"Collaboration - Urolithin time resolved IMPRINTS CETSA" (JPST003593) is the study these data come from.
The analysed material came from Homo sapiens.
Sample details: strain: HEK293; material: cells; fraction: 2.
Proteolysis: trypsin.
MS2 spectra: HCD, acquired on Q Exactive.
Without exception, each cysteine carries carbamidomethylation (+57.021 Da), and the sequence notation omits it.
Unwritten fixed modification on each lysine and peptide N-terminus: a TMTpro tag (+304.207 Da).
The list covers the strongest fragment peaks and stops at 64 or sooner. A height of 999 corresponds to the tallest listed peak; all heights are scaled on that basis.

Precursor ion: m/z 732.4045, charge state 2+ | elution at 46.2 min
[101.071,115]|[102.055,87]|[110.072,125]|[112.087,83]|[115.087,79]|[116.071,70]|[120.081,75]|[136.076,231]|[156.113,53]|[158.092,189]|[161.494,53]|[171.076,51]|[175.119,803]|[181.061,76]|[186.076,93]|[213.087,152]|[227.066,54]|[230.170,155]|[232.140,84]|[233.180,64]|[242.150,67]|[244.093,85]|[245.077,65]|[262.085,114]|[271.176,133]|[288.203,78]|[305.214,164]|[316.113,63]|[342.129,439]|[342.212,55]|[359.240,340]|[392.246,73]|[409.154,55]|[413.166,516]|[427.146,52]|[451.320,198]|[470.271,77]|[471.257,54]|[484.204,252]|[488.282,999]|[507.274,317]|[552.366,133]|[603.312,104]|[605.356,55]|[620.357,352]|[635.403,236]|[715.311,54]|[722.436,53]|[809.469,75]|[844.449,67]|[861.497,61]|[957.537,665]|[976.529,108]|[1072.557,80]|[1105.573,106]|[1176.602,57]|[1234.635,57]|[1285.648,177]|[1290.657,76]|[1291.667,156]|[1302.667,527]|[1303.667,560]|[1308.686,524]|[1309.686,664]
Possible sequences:
#1 SDLIQDEALR | very strong
PTMs: only the fixed ones
Molecular formula: C56[13C]7H107N15[15N]2O22
Monoisotopic mass: 1462.7952 Da
Precursor mass error: -0.5 ppm
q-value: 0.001
Species: Homo sapiens
Measured neutral mass: 1462.794 Da
Order not fixed by the main ion series: I4-Q5
Assigned peaks:
- Q immonium, 101.071
- E immonium, 102.055
- R-NH3 immonium, 112.087
- y_1-NH3, 158.092
- y_1, 175.119
- y_2-NH3, 271.176
- y_2, 288.203
- intact tag, 305.214
- internal DEA, 316.113
- y_3-NH3, 342.212
- y_3, 359.240
- b_1, 392.246
- y_4-H2O, 470.271
- y_4-NH3, 471.257
- y_4, 488.282
- b_2, 507.274
- y_5, 603.312
- b_3, 620.357
- y_7, 844.449
- b_5, 861.497
- y_8, 957.537
- b_6, 976.529
- y_9, 1072.557
- b_7, 1105.573
- b_8, 1176.602